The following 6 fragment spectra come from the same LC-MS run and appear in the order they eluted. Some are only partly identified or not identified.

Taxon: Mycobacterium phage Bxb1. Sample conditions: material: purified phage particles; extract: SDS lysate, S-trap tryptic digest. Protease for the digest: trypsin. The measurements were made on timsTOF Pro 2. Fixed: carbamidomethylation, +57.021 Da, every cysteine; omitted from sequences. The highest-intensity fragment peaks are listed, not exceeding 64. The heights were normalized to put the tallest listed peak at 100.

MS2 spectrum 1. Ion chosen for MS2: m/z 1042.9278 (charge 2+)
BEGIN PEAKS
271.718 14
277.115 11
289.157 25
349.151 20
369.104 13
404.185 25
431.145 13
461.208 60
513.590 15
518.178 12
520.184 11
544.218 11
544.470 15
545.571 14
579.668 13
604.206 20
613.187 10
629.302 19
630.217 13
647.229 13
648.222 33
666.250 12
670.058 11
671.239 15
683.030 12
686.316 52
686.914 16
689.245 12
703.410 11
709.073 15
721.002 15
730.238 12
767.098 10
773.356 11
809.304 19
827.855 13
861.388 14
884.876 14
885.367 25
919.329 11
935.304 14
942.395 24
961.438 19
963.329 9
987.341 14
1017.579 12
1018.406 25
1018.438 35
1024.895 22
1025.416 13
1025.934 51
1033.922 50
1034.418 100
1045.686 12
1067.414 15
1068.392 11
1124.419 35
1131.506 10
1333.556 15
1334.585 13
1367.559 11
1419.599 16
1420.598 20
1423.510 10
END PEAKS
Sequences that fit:
* SNDNSFSGGSNGTSSGPAGN[Deamidated]GGR | firm, 98%
Labelled peaks: 289.157: y3 | 404.185: y4 | 461.208: y5 | 629.302: y7 | 686.316: y8 | 773.356: y9 | 961.438: y11 | 1018.438: y12 | 1333.556: y16 | 1420.598: y17 | 827.855: y19^2 | 884.876: y20^2 | 942.395: y21^2 | 431.145: b4 | 518.178: b5 | 809.304: b8 | 1067.414: b11 | 1124.419: b12 | 647.229: b6-H2O | 648.222: b6-NH3 | 1033.922: parent-H2O^2 | 1034.418: parent-NH3^2 | 349.151: int(NSF)

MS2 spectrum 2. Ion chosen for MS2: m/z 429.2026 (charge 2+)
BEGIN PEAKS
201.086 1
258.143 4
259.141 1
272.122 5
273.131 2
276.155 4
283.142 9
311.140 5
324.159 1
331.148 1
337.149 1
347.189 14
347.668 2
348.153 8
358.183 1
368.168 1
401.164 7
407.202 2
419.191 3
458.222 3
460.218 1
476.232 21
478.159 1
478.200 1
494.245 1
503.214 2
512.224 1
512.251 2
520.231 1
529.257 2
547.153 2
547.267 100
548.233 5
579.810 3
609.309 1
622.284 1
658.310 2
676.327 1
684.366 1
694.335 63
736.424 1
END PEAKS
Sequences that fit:
* YFAEAEK | firm, 99%
Labelled peaks: 276.155: y2 | 347.189: y3 | 476.232: y4 | 547.267: y5 | 694.335: y6 | 347.668: y6^2 | 311.140: b2 | 258.143: y2-H2O | 458.222: y4-H2O | 529.257: y5-H2O | 676.327: y6-H2O | 283.142: a2 | 201.086: int(AE) | 272.122: int(AEA) | 348.153: int(FAE) | 401.164: int(AEAE) | 419.191: int(FAEA)

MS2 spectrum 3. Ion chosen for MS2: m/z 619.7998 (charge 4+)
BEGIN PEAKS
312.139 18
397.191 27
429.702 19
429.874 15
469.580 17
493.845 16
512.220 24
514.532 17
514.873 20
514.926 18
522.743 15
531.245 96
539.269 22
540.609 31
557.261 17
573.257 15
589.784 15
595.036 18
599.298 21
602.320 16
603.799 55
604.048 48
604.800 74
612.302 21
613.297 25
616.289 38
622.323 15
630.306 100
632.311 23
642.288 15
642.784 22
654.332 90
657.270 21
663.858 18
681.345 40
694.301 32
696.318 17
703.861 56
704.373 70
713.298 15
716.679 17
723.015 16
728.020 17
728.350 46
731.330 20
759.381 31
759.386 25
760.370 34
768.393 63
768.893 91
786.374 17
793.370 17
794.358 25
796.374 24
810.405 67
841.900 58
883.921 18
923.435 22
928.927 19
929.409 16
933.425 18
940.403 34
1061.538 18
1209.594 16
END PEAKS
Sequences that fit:
* TKEGDVYM[Oxidation]EVVFKHDYEELK picked at isotope +1 | firm, 99%
Labelled peaks: 681.345: y5 | 796.374: y6 | 933.425: y7 | 1061.538: y8 | 604.800: y9^2 | 654.332: y10^2 | 703.861: y11^2 | 469.580: y11^3 | 768.393: y12^2 | 841.900: y13^2 | 923.435: y14^2 | 531.245: b5 | 630.306: b6 | 793.370: b7 | 397.191: b7^2 | 940.403: b8 | 514.926: b13^3 | 696.318: b17^3 | 759.386: y12-H2O^2 | 612.302: b6-H2O | 768.893: y12^2 13C

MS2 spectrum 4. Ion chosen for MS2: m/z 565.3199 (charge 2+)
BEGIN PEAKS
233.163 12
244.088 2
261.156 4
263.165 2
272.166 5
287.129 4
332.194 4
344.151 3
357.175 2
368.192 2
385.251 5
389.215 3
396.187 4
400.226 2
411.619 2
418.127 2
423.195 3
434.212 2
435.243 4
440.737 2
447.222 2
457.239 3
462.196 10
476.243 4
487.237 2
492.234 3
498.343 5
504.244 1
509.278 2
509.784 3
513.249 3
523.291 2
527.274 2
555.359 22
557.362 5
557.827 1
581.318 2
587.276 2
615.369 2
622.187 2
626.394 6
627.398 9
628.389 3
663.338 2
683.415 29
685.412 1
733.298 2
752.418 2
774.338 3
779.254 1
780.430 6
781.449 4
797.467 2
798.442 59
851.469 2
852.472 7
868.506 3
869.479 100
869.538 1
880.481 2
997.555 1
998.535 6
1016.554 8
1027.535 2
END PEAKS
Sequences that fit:
* LFAN[Deamidated]GAGLIPR | firm, 99%
Labelled peaks: 272.166: y2 | 385.251: y3 | 498.343: y4 | 555.359: y5 | 626.394: y6 | 683.415: y7 | 798.442: y8 | 869.479: y9 | 435.243: y9^2 | 1016.554: y10 | 261.156: b2 | 332.194: b3 | 447.222: b4 | 504.244: b5 | 233.163: a2

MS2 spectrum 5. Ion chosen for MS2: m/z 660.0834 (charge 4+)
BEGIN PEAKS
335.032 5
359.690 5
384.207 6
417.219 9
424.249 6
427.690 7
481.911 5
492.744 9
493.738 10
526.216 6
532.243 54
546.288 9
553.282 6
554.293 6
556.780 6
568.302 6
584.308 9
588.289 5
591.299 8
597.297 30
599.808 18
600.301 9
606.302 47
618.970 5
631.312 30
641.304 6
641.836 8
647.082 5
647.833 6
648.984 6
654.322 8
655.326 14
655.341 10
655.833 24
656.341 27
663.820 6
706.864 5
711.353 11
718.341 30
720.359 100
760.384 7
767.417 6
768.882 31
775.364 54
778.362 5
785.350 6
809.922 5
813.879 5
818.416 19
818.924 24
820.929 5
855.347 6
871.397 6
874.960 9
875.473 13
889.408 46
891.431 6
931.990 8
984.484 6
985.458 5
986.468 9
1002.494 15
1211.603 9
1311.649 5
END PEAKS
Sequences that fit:
* KWTHTLLDDTVEPVLNGSVDANGR | firm, 99%
Labelled peaks: 417.219: y4 | 532.243: y5 | 631.312: y6 | 718.341: y7 | 775.364: y8 | 889.408: y9 | 1002.494: y10 | 599.808: y12^2 | 553.282: b4 | 654.322: b5 | 767.417: b6 | 384.207: b6^2 | 1211.603: b10 | 606.302: b10^2 | 655.833: b11^2 | 720.359: b12^2 | 768.882: b13^2 | 818.416: b14^2 | 874.960: b15^2 | 931.990: b16^2 | 871.397: y9-H2O | 984.484: y10-H2O | 985.458: y10-NH3 | 492.744: y10-H2O^2 | 591.299: y12-NH3^2 | 655.326: y13-H2O^2 | 597.297: b10-H2O^2 | 711.353: b12-H2O^2 | 424.249: int(PVLN) | 568.302: int(PVLNGS) | 818.924: b14^2 13C

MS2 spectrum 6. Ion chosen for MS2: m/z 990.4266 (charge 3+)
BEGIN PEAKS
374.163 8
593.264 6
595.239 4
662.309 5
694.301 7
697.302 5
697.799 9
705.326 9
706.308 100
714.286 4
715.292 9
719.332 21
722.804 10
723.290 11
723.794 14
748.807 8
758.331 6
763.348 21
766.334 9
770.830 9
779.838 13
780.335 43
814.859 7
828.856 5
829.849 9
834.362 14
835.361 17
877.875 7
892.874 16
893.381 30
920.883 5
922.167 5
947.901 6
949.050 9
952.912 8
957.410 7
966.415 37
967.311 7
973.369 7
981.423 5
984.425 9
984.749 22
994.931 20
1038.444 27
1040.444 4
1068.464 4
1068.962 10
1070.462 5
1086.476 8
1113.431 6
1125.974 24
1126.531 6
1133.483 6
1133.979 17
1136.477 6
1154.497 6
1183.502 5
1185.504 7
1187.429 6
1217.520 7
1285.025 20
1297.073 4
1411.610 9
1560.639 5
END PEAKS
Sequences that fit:
* TGW[Dioxidation]DLVGHTSEDDLPEFGFDGGDSEVR | speculative, 35%
Labelled peaks: 662.309: y6 | 719.332: y7 | 834.362: y8 | 981.423: y9 | 1038.444: y10 | 1185.504: y11 | 593.264: y11^2 | 1411.610: y13 | 706.308: y13^2 | 877.875: y16^2 | 1133.483: y21^2 | 1297.073: y24^2 | 1086.476: b10 | 723.290: b13^2 | 779.838: b14^2 | 892.874: b16^2 | 966.415: b17^2 | 994.931: b18^2 | 1068.464: b19^2 | 1125.974: b20^2 | 1154.497: b21^2 | 697.302: y13-H2O^2 | 697.799: y13-NH3^2 | 714.286: b13-H2O^2 | 770.830: b14-H2O^2 | 957.410: b17-H2O^2 | 984.425: parent-H2O^3 | 984.749: parent-NH3^3 | 723.794: b13^2 13C | 893.381: b16^2 13C | 1068.962: b19^2 13C